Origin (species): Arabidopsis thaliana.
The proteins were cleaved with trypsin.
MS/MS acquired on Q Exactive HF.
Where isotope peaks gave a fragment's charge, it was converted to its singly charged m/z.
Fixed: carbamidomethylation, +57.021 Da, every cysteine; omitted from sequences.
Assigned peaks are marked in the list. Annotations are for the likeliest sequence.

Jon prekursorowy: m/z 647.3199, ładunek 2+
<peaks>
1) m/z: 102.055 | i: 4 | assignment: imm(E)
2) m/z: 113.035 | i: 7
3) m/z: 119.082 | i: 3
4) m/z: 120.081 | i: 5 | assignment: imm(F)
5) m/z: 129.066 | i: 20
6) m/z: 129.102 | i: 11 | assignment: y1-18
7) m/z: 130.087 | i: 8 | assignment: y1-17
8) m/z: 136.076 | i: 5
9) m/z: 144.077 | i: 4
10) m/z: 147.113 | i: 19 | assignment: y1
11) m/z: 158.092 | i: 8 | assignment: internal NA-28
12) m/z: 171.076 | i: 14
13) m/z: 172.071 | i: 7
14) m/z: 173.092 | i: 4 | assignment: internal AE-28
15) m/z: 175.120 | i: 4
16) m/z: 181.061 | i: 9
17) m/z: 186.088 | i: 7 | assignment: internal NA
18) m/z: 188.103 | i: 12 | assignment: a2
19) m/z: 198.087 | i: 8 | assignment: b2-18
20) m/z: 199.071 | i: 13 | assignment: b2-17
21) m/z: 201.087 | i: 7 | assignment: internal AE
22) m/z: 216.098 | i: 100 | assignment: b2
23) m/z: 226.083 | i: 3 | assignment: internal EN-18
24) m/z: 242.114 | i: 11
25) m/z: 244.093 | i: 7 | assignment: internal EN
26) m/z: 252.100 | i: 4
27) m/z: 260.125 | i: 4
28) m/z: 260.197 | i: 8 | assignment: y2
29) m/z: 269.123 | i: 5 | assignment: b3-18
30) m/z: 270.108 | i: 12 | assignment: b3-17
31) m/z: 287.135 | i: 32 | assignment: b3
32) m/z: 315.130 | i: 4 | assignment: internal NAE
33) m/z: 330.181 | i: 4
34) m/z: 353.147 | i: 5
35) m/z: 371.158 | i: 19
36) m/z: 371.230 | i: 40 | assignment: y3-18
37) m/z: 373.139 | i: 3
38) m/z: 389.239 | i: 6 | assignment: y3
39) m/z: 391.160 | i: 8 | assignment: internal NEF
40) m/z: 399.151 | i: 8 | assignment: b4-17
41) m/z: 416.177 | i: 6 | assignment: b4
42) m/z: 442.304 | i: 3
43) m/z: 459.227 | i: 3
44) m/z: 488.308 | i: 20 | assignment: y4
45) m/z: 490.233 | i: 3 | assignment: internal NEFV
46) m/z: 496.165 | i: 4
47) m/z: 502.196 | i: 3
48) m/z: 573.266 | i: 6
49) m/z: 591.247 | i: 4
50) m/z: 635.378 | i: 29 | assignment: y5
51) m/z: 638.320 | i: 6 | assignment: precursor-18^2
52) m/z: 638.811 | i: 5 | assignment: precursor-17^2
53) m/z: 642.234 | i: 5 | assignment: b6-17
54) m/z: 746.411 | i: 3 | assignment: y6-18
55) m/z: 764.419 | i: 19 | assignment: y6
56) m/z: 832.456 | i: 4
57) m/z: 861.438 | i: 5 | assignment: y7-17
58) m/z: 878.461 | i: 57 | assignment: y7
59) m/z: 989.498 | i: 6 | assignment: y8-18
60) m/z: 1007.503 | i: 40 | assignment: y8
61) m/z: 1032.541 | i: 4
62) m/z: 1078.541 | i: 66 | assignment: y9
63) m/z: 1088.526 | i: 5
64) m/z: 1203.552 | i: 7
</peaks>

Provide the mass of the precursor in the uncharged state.
In daltons, 1292.625, from (m/z − 1.00728) × 2.

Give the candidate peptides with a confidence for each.
  TNAENEFVT[Formyl]IK	probable

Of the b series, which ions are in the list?
b2, b3 and b4.

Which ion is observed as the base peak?
Peak m/z 216.098 -> b2: the first 2 residues (TN), charge 1+.

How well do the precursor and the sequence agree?
The theoretical m/z is 647.3197, which gives an error of +0.3 ppm.